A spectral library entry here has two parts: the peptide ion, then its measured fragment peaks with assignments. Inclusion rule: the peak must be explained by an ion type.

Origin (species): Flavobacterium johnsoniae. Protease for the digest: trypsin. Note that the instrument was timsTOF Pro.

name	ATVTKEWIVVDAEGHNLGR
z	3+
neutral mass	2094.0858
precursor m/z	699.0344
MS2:
254.147=1.8 = b(3)-H2O
514.797=1.8 = b(9)^2
534.264=2.5 = y(10)^2
583.799=6.3 = y(11)^2
596.324=7.7 = y(5)
630.344=3.9 = b(6)
653.345=10.6 = y(6)
733.384=2.0 = y(13)^2
782.389=5.0 = y(7)
816.424=10.1 = b(7)
836.393=2.0 = y(8)-NH3
853.424=3.7 = y(8)
853.432=5.5 = y(15)-NH3^2
962.006=2.4 = y(17)^2
968.453=5.4 = y(9)
1028.577=4.3 = b(9)
1823.940=13.8 = y(16)
2024.057=6.3 = y(18)
2095.097=100.0 = prec
Probability: 0.99